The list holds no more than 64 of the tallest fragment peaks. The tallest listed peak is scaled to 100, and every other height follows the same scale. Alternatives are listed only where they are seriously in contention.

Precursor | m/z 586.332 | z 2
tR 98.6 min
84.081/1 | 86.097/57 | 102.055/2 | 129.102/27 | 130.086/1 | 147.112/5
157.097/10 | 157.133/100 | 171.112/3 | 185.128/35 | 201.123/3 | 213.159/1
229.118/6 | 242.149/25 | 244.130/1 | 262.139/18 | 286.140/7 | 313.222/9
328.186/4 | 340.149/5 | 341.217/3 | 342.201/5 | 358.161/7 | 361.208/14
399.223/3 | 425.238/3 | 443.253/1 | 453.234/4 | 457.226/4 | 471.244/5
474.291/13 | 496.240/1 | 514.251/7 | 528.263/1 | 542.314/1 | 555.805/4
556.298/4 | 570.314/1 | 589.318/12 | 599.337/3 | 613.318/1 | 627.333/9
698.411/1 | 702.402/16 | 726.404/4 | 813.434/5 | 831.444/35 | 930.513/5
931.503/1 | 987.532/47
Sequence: ALGVELDLVDK, high, 99%
Intensity explained: 91%
Protein: Glutaredoxin-dependent peroxiredoxin (CHLRE_01g014350v5, A8HPG8)
Location: 142-152
Organism: Chlamydomonas reinhardtii
Precursor neutral mass: 1170.649 Da
Stretches of unproven order: A1-L2
Fragment matches: 147.112 y1 | 262.139 y2 | 361.208 y3 | 474.291 y4 | 589.318 y5 | 702.402 y6 | 831.444 y7 | 930.513 y8 | 987.532 y9 | 185.128 b2 | 242.149 b3 | 341.217 b4 | 129.102 y1-18 | 130.086 y1-17 | 244.130 y2-18 | 813.434 y7-18 | 157.133 a2 | 313.222 a4 | 157.097 int. GV | 171.112 int. LG | 201.123 int. VE-28 | 213.159 int. LV | 229.118 int. VE | 286.140 int. GVE | 328.186 int. DLV | 340.149 int. ELD-18 | 342.201 int. VEL | 358.161 int. ELD | 399.223 int. LGVE | 457.226 int. VELD | 471.244 int. ELDL | 84.081 imm K-17 | 86.097 imm L/I | 102.055 imm E

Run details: Material from Chlamydomonas reinhardtii was analysed. The sample: material: soluble secretome of mating gametes; extract: SDS-PAGE gel slice, tryptic digest. Digest: trypsin. Instrument | Orbitrap Fusion.